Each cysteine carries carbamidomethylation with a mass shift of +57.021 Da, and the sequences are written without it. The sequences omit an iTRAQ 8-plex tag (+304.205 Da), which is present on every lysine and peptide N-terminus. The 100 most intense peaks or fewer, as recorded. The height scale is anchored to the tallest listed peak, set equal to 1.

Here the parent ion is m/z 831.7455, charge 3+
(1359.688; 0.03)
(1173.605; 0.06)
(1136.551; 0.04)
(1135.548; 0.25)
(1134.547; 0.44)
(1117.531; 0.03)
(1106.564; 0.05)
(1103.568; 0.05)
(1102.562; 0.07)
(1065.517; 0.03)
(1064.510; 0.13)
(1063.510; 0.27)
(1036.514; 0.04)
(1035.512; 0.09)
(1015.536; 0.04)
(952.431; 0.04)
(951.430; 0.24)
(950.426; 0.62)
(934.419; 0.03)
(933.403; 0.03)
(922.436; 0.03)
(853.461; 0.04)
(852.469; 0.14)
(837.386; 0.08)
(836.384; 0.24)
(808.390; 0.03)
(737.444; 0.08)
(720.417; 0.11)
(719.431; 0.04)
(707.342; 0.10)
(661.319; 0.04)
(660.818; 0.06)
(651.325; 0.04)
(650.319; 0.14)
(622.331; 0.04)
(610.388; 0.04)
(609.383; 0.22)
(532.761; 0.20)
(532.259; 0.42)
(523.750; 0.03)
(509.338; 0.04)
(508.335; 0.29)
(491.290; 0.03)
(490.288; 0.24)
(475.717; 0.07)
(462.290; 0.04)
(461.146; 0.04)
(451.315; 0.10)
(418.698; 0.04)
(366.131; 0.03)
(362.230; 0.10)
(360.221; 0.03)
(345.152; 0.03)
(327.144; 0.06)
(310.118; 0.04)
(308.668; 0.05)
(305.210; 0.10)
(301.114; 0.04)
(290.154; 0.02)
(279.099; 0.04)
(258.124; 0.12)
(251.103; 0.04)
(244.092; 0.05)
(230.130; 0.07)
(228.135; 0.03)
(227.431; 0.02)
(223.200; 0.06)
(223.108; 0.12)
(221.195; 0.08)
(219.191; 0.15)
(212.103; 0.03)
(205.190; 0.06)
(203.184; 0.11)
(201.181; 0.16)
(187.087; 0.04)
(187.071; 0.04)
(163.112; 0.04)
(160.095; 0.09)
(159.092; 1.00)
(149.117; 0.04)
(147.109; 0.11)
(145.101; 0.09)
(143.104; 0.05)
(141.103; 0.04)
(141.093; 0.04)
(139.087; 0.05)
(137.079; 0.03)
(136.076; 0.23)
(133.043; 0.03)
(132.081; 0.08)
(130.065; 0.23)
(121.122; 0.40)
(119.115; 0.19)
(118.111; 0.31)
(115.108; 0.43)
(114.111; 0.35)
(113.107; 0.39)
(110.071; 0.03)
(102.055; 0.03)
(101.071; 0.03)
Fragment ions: 101.071 (immonium Q), 102.055 (immonium E), 113.107 (tag reporter), 114.111 (tag reporter), 115.108 (tag reporter), 118.111 (tag reporter), 119.115 (tag reporter), 121.122 (tag reporter), 133.043 (immonium C(cam)), 136.076 (immonium Y), 137.079 (immonium Y 13C), 159.092 (immonium W), 160.095 (immonium W 13C), 187.071 (internal-GE), 223.108 (internal-SY-CO), 228.135 (internal-NL), 230.130 (internal-AW-CO), 244.092 (internal-EN), 251.103 (internal-SY), 258.124 (internal-AW), 279.099 (internal-YD), 301.114 (internal-GEN), 305.210 (intact tag), 327.144 (internal-WAS-H2O), 345.152 (internal-WAS), 360.221 (y4-H2O++), 362.230 (b1), 366.131 (internal-SYD), 451.315 (y1), 461.146 (internal-CGEN), 462.290 (a2), 490.288 (b2), 491.290 (b2 13C), 508.335 (y2), 509.338 (y2 13C), 609.383 (y3), 610.388 (y3 13C), 622.331 (a3), 650.319 (b3), 651.325 (b3 13C), 707.342 (b4), 719.431 (y4-H2O), 720.417 (y4-NH3), 737.444 (y4), 808.390 (a5), 836.384 (b5), 837.386 (b5 13C), 852.469 (y5), 922.436 (a6), 933.403 (b6-NH3), 950.426 (b6), 951.430 (b6 13C), 952.431 (b6 13C2), 1015.536 (y6), 1035.512 (a7), 1036.514 (a7 13C), 1063.510 (b7), 1064.510 (b7 13C), 1065.517 (b7 13C2), 1102.562 (y7), 1103.568 (y7 13C), 1117.531 (b8-NH3), 1134.547 (b8), 1135.548 (b8 13C), 1136.551 (b8 13C2), 1173.605 (y8), 1359.688 (y9)
Best candidate: GQCGENLAWASYDQTGK
Chance of being right: 0.99
Mods: only the fixed ones; Error: -2.8 ppm; Intensity explained: 78%; Backbone bonds with an ion: 16 of 16; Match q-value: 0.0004; Residues the ladder does not order: none

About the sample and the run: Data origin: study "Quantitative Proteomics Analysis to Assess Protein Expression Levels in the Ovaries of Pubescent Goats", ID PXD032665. The biological material was derived from Capra hircus. Sample details: strain: Anhui white goat; material: ovary; itraq mix: prepubertal and pubertal ovaries. For digestion, trypsin was used. Instrument | Q Exactive HF.